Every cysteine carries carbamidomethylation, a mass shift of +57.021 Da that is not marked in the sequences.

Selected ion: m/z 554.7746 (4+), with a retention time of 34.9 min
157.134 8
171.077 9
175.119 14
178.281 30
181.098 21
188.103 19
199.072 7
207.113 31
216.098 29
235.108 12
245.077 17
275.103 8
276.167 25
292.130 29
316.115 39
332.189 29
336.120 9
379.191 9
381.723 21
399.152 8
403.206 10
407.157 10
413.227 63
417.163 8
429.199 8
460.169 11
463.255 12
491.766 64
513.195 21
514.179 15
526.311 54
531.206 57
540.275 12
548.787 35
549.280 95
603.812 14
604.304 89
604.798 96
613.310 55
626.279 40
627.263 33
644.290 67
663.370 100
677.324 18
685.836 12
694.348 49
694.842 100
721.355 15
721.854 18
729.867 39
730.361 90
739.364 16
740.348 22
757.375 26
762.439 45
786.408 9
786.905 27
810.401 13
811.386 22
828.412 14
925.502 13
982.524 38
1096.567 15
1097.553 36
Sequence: NTDEALLAYQNGYVHLHTR picked at isotope +1 (0.60); alternatively DTNEALLAYQNGYVHLHTR picked at isotope +1 (0.30)
Peaks accounted for (top candidate):
| m/z | ion |
|---|---|
| 175.119 | y1 |
| 188.103 | a2 |
| 199.072 | b2-NH3 |
| 207.113 | int AY-CO |
| 216.098 | b2 |
| 235.108 | int AY |
| 245.077 | int DE |
| 276.167 | y2 |
| 292.130 | int YQ |
| 316.115 | int DEA |
| 332.189 | y5(2+) |
| 381.723 | y6(2+) |
| 413.227 | y3 |
| 417.163 | int TDEA |
| 429.199 | int DEAL |
| 460.169 | b4 |
| 463.255 | y7(2+) |
| 491.766 | y8(2+) |
| 513.195 | b5-H2O |
| 514.179 | b5-NH3 |
| 526.311 | y4 |
| 531.206 | b5 |
| 540.275 | y9-NH3(2+) |
| 548.787 | y9(2+) |
| 603.812 | y10-H2O(2+) |
| 604.304 | y10-NH3(2+) |
| 626.279 | b6-H2O |
| 627.263 | b6-NH3 |
| 644.290 | b6 |
| 663.370 | y5 |
| 685.836 | y11-NH3(2+) |
| 694.348 | y11(2+) |
| 721.355 | y12-NH3(2+) |
| 721.854 | y12-NH3(2+) isotope |
| 729.867 | y12(2+) |
| 739.364 | b7-H2O |
| 740.348 | b7-NH3 |
| 757.375 | b7 |
| 762.439 | y6 |
| 786.408 | y13(2+) |
| 786.905 | y13(2+) isotope |
| 810.401 | b8-H2O |
| 811.386 | b8-NH3 |
| 828.412 | b8 |
| 925.502 | y7 |
| 982.524 | y8 |
| 1096.567 | y9 |

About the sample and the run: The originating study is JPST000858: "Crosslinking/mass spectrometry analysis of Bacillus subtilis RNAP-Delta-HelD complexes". Sample details: organism: Bacillus subtilis; material: purified RNA polymerase complex; genotype: RNAP from helD and rpoE (delta) deletion strain; treatment: HelD added; extract: SEC-enriched crosslinked peptides; fraction: SEC fraction 8. Protein cleavage by trypsin. Spectrometer: Orbitrap Fusion Lumos.